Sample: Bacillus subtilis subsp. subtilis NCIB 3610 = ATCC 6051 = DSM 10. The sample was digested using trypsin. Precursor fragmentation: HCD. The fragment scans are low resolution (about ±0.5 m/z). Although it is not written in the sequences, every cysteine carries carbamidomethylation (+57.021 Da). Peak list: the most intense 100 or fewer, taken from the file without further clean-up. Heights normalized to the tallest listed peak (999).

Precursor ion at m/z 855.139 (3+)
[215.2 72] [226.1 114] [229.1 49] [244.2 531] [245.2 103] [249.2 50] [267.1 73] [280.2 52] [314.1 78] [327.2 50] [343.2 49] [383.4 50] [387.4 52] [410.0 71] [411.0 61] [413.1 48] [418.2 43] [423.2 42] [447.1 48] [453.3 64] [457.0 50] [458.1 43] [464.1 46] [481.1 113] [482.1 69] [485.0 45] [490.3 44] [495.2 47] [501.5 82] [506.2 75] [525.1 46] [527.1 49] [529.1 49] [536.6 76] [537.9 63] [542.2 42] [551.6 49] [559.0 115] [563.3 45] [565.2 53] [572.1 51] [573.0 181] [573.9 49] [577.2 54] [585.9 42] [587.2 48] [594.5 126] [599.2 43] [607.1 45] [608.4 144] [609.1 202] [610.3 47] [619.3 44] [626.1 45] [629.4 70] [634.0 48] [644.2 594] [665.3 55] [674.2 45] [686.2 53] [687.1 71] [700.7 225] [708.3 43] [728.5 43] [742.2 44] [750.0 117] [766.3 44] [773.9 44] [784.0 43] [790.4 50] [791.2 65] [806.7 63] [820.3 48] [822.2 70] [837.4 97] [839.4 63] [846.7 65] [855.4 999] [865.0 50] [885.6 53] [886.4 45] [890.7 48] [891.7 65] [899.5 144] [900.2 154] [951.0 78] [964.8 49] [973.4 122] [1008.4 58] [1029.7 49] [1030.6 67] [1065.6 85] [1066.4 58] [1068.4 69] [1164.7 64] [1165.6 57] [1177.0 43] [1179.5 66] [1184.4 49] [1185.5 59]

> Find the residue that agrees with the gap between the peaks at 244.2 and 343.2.
The separation is 99.0, consistent with valine (V) at residue mass 99.1.

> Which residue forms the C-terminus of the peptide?
Lysine, symbol K.

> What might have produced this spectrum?
VDEHKLTALHAALVNGGAFLYVPK, probability 99%

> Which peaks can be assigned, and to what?
244.2 [y2]; 343.2 [y3]; 506.2 [y4]; 619.3 [y5]; 766.3 [y6]; 837.4 [y7]; 1065.6 [y10]; 1164.7 [y11]; 215.2 [b2]; 481.1 [b4]; 609.1 [b5]; 573.0 [b10²⁺]; 608.4 [b11²⁺]; 644.2 [b12²⁺]; 700.7 [b13²⁺]; 750.0 [b14²⁺]; 899.5 [b18²⁺]; 1029.7 [b20²⁺]; 226.1 [y2-H2O]; 610.3 [b5+i]; 1066.4 [y10+i]; 1165.6 [y11+i]

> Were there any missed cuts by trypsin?
Uncut after K5; total 1.

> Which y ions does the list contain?
y2, y3, y4, y5, y6, y7, y10 and y11.

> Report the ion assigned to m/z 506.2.
The peak at m/z 506.2 belongs to y4, i.e. the last 4 residues (YVPK), charge 1+.

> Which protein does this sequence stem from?
Iron-sulfur cluster assembly protein SufD (sufD, O32165), residues 141 to 164.